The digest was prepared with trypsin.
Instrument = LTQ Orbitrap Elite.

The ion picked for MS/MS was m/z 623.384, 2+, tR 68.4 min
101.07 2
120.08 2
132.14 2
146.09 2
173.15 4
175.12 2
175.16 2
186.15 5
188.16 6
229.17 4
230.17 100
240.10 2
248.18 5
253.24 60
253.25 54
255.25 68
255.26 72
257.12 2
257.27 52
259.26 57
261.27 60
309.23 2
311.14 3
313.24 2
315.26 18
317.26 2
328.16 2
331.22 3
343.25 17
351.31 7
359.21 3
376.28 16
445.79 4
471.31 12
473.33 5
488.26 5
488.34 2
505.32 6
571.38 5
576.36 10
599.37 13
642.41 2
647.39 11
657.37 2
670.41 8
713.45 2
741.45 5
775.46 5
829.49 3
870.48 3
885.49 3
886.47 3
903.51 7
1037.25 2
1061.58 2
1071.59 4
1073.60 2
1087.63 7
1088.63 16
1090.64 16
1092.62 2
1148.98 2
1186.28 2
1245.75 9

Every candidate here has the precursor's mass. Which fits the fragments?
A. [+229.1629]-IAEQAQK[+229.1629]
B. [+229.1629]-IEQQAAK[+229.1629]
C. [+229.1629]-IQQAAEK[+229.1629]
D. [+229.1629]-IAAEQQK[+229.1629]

Which one? C, [+229.1629]-IQQAAEK[+229.1629]. b and y ions with a match: 4 for A, 4 for B, 12 for C and 4 for D.

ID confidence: 99%
Annotation:
Q immonium	101.07
intact tag	230.17
a1	315.26
b1	343.25
y1	376.28
b2	471.31
y2	505.32
a3	571.38
y3	576.36
b3	599.37
a4	642.41
y4	647.39
b4	670.41
a5	713.45
b5	741.45
y5	775.46
b6	870.48
y6	903.51
parent	1245.75